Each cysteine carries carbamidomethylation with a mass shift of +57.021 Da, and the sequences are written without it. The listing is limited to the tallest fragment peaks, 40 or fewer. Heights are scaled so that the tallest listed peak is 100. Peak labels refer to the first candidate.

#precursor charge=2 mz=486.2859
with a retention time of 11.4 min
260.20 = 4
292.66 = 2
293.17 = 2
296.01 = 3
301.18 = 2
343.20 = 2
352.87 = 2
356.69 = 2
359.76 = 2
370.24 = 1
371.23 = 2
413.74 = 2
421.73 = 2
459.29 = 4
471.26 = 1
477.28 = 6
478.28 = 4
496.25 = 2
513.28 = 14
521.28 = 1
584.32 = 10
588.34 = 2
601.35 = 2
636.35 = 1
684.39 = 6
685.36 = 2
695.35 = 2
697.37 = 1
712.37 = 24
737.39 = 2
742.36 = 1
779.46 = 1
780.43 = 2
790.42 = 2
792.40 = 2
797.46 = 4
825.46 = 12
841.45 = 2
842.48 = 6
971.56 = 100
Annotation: y2 = 260.20; y4 = 459.29; y5 = 588.34; b4 = 513.28; b5 = 584.32; b5++ = 292.66; b6 = 712.37; b6++ = 356.69; b7 = 825.46; y3-H2O = 370.24; y3-NH3 = 371.23; y7-NH3++ = 413.74; b4-NH3 = 496.25; b6-NH3 = 695.35; a7 = 797.46; prec-H2O++ = 477.28; prec = 971.56
Matches: {"QRVEAQLK": 0.98}
Mods: none
Molecular formula: C41H74N14O13
Theoretical neutral mass: 970.5560 Da
Precursor error: +1.3 ppm
Bond coverage: 5 of 7
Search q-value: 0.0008

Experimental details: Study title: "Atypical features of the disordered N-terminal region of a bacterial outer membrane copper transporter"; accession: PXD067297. Source species: Caulobacter vibrioides NA1000. Conditions of this sample: strain: NA1000; medium: PYE. The protease here was trypsin. Mass spectrometer used: timsTOF Pro.